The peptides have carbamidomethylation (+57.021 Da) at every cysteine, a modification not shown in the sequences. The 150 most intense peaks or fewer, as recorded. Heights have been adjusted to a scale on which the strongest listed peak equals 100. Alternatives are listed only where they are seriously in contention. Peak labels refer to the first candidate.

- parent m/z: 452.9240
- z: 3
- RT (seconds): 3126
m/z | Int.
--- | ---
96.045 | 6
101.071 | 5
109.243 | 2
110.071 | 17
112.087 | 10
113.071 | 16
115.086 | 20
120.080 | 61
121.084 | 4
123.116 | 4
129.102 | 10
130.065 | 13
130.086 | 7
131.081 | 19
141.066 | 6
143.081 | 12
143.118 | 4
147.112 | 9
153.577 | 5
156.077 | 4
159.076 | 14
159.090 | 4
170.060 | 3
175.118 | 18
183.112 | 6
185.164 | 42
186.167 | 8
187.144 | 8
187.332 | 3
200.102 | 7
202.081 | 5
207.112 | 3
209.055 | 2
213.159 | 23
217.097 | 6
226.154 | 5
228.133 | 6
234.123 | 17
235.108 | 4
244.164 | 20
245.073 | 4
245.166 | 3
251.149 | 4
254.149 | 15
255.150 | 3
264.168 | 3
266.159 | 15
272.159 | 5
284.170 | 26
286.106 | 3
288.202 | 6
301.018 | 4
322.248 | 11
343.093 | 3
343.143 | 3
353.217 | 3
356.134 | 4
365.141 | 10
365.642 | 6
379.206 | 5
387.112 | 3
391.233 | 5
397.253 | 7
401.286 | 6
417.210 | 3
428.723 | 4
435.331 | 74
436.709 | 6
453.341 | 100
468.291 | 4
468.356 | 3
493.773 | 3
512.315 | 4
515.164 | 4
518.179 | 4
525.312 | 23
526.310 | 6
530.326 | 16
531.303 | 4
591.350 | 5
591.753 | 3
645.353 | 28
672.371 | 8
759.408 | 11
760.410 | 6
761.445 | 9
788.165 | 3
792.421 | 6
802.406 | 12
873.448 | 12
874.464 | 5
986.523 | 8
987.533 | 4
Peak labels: [(110.07, "H immonium"), (120.08, "F immonium"), (121.08, "F immonium M+1"), (129.10, "y1-H2O"), (130.09, "y1-NH3"), (131.08, "a2"), (141.07, "b2-H2O"), (147.11, "y1"), (159.08, "b2"), (244.16, "a3"), (245.17, "a3 M+1"), (254.15, "b3-H2O"), (255.15, "b3-H2O M+1"), (266.16, "y2-H2O"), (272.16, "b3"), (284.17, "y2"), (353.22, "b4-H2O"), (379.21, "internal GAIH"), (397.25, "y3"), (428.72, "y8-NH3²⁺"), (468.29, "y4"), (493.77, "y9²⁺"), (525.31, "y5"), (526.31, "y5 M+1"), (672.37, "y6"), (759.41, "y7"), (760.41, "y7 M+1"), (873.45, "y8"), (986.52, "y9"), (987.53, "y9 M+1")]
Suggested sequence: GTLVLNSFGAIHK
Confidence in the match: near certain
PTMs: none
Elemental formula: C62H101N17O17
Mass error: -4.4 ppm
Bond coverage: 11 of 12
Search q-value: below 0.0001
Species: Nitrospira moscoviensis
Measured neutral mass: 1355.750 Da
Residues the ladder does not order: G1-T2

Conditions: Organism(s): Nitrospira moscoviensis. The digest was prepared with trypsin. MS used: Q Exactive.